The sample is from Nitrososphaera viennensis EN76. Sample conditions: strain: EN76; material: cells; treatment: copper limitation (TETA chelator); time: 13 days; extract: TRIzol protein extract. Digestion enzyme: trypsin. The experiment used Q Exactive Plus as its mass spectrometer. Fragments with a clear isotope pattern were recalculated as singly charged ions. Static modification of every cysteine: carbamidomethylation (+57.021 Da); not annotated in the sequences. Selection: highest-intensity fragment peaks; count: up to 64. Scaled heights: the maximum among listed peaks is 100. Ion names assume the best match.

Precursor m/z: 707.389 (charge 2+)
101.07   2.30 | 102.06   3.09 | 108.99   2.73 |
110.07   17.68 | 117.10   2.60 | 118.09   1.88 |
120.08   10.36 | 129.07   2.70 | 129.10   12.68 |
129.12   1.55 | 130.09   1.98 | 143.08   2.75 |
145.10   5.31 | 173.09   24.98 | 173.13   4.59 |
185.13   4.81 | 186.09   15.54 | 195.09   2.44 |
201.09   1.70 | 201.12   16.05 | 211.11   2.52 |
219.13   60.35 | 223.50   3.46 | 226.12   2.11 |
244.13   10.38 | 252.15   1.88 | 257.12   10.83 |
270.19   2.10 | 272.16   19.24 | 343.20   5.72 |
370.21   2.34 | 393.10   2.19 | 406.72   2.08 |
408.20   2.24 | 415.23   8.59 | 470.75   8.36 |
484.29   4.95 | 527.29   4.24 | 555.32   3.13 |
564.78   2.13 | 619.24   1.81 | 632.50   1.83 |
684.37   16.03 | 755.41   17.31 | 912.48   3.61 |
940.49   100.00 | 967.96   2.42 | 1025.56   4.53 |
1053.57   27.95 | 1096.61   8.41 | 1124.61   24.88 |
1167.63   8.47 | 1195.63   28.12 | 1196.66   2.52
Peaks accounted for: y1+ at 118.09 | y2+ at 219.13 | b2+ at 270.19 | b4+ at 484.29 | b5+ at 555.32 | b6+ at 684.37 | b7+ at 755.41 | b8++ at 406.72 | b9+ at 940.49 | b9++ at 470.75 | b10+ at 1053.57 | b10++ at 527.29 | b11+ at 1124.61 | b12+ at 1195.63 | y2-H2O+ at 201.12 | y3-H2O+ at 272.16 | y4-H2O+ at 343.20 | y10-H2O+ at 912.48 | a11+ at 1096.61 | int AG at 129.07 | int AA at 143.08 | int AT-CO at 145.10 | int AT at 173.09 | int IA at 185.13 | int GQ at 186.09 | int AE at 201.09 | int AAT-H2O at 226.12 | int AAT at 244.13 | int AGQ at 257.12 | int AGQI at 370.21 | immonium Q at 101.07 | immonium E at 102.06
Best candidate: IRVDAEAGQIAATV
Certainty: almost certain
Theoretical neutral mass: 1412.7623 Da | Matched intensity: 81% | Bond coverage: 11 of 13 | Observed mass: 1412.763 Da | Residues whose order the peaks leave open: I1-R2, V3-D4